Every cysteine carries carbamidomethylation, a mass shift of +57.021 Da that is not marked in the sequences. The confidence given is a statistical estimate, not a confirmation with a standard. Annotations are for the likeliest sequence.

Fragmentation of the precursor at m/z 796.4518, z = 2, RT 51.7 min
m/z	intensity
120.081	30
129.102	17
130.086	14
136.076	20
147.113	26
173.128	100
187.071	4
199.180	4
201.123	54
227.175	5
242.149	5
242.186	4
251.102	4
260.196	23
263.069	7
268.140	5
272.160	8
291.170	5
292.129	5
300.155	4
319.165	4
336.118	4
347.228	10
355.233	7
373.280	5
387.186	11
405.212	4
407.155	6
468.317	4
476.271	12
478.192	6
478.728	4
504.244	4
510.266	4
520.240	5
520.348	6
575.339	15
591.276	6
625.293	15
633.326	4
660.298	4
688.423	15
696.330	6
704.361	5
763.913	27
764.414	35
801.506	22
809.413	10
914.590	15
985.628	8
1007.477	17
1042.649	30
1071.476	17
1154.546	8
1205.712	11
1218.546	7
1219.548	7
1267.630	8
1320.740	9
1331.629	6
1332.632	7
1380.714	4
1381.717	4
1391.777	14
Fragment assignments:
  129.102 y1-H2O
  130.086 y1-NH3
  136.076 imm(Y)
  147.113 y1
  173.128 a2
  187.071 internal AD
  199.180 internal II-CO
  201.123 b2
  227.175 internal II
  242.149 internal GAI
  242.186 y2-H2O
  260.196 y2
  272.160 b3
  292.129 internal YGA
  300.155 internal IAD
  336.118 internal DYG
  347.228 y3
  355.233 internal GAII
  387.186 b4
  405.212 internal YGAI
  407.155 internal ADYG
  476.271 y4
  575.339 y5
  660.298 b7-H2O
  688.423 y6
  801.506 y7
  914.590 y8
  985.628 y9
  1042.649 y10
  1205.712 y11
  1320.740 y12
  1391.777 y13
Peptide call: SIADYGAIIIVESLK
P(correct): 0.99
Modified residues: none
Formula: C73H122N16O23
Monoisotopic mass: 1590.8869 Da
Error: +1.4 ppm
Cleavages seen: 13 of 14
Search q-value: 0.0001
Taxon: Acetivibrio thermocellus
Measured neutral mass: 1590.889 Da
Order not fixed by the main ion series: S1-I2

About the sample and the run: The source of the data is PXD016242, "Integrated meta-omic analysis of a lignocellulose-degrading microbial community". Sample conditions: organism: SEM1b microbial consortium (Ruminiclostridium thermocellum, Coprothermobacter proteolyticus, Methanothermobacter thermautotrophicus and others); material: cells from culture; medium: spruce cellulose medium; time: 18 h. The digestion used trypsin. Setup: Q Exactive, HCD.